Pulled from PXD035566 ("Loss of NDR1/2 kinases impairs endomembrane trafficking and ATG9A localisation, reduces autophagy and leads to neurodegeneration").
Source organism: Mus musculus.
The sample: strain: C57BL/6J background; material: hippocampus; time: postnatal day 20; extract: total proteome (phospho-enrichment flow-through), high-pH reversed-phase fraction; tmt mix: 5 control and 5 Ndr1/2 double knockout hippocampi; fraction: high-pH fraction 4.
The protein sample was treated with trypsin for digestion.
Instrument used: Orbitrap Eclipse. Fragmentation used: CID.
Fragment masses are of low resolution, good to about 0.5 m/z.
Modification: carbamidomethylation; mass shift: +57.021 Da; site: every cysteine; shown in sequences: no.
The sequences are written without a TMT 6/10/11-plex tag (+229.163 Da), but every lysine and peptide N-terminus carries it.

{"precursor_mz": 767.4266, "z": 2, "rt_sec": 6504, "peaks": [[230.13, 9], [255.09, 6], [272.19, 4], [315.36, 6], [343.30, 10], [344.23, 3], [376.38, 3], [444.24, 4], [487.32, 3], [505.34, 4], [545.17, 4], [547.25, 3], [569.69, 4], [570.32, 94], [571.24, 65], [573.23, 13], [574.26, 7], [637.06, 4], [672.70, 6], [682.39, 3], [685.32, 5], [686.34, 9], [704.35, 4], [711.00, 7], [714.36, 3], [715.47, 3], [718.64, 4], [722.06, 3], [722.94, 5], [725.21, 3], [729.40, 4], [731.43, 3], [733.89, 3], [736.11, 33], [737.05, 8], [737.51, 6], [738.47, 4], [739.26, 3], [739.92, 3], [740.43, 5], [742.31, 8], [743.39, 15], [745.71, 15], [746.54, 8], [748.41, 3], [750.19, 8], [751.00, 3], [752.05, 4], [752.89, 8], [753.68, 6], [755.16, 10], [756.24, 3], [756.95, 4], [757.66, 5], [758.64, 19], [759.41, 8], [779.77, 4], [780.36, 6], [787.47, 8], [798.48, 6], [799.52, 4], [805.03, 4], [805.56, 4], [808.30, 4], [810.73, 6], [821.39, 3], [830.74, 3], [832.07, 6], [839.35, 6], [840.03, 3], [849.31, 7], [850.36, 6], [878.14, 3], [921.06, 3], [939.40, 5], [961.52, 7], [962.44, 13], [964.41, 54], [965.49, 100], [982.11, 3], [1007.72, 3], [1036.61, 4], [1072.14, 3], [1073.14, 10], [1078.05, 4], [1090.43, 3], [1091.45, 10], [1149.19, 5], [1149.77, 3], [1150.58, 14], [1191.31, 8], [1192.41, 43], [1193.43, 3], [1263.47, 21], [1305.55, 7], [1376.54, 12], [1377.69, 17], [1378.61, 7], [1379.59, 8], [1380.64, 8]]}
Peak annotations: 255.09 is y2-NH3, 272.19 is y2, 343.30 is b1 or y7^2+, 444.24 is b2, 545.17 is a3, 570.32 is y6, 573.23 is b3, 574.26 is b3 13C, 685.32 is y7, 736.11 is b4, 737.05 is b4 13C, 758.64 is p-H2O^2+, 780.36 is y8-H2O, 798.48 is y8, 821.39 is a5, 849.31 is b5, 961.52 is y9, 964.41 is b6, 1090.43 is y10, 1191.31 is y11
Leading candidate: ITQ[+0.9840]YLDAGGIPR
ID confidence: 99%
Mods: deamidation on Q3
Formula: C66[13C]4H113N16[15N]O21
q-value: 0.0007
Neutral mass: 1532.839 Da
Stretches of unproven order: A7-I10, P11-R12